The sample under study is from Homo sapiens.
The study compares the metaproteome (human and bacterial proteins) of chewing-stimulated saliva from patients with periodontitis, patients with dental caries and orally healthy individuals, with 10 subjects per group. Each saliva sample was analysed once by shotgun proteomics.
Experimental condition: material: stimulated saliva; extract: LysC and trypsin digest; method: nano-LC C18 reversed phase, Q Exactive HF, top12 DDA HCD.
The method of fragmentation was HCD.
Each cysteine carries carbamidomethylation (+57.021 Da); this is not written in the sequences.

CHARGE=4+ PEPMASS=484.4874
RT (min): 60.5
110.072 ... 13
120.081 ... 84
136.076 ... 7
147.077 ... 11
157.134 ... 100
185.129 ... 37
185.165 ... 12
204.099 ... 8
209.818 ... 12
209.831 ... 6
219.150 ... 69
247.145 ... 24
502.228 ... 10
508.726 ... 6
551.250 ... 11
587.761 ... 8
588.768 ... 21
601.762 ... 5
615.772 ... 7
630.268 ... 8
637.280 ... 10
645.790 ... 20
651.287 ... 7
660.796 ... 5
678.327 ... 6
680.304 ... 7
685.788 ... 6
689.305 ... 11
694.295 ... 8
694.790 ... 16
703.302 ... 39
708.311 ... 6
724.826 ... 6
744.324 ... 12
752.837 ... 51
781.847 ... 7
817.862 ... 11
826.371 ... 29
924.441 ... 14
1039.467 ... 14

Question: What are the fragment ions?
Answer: 147.08: y2+ +GA, 204.10: y3+ +G, 924.44: y10+, 1039.47: y11+ +D, 588.77: y12++ +H, 645.79: y13++ +N, 703.30: y14++ +D, 752.84: y15++ +V, 502.23: y15+++, 826.37: y16++ +F, 551.25: y16+++, 185.13: b2+ +AL, 637.28: y13-NH3++, 694.30: y14-H2O++, 694.79: y14-NH3++, 744.32: y15-NH3++, 817.86: y16-NH3++, 157.13: a2+, 219.15: internal VF-CO, 247.15: internal VF, 110.07: imm H, 120.08: imm F

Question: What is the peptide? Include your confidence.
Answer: ALVFVDNHDNQRGHGAGGA - 99%